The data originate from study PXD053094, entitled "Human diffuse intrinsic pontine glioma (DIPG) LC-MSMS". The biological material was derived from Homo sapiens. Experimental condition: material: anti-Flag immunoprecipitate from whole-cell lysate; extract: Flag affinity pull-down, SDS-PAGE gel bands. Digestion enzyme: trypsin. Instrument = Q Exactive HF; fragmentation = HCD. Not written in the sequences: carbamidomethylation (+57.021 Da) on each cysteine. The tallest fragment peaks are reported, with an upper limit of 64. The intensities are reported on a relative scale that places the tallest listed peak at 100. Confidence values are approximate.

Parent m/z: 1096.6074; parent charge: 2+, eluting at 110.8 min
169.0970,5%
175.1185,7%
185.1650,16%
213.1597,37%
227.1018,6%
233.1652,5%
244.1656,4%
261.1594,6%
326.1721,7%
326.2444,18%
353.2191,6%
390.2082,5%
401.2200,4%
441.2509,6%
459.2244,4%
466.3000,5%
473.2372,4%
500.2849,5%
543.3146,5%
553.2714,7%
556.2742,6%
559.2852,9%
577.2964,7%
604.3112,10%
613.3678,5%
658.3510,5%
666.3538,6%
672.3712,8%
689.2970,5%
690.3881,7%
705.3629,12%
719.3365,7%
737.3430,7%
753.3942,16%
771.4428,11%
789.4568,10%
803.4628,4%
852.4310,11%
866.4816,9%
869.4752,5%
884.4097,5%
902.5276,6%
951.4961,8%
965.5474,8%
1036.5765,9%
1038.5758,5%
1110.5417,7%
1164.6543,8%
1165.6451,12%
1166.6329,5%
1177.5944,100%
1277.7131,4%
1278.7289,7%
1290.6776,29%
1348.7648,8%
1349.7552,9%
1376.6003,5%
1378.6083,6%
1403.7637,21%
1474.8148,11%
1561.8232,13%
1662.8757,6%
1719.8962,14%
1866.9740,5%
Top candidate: IVLFGTSALIPEVFTYFFK (secure)
Modified residues: none | Molecular formula: C111H162N20O26 | Mass error: +1.5 ppm | Bonds covered: 14 of 18 | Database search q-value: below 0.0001 | Species: Homo sapiens | Observed mass: 2191.200 Da | Residues whose order the peaks leave open: I1-V2, P11-E12, F17-K19
Ions assigned: 185.1650 is a2; 213.1597 is b2; 227.1018 is internal PE; 233.1652 is internal LF-28; 261.1594 is internal LF; 326.1721 is internal PEV; 326.2444 is b3; 441.2509 is y3; 473.2372 is internal PEVF; 604.3112 is y4; 613.3678 is b6-18; 705.3629 is y5; 771.4428 is b8-18; 789.4568 is b8; 852.4310 is y6; 902.5276 is b9; 951.4961 is y7; 1177.5944 is y9; 1290.6776 is y10; 1403.7637 is y11; 1474.8148 is y12; 1561.8232 is y13; 1662.8757 is y14; 1719.8962 is y15; 1866.9740 is y16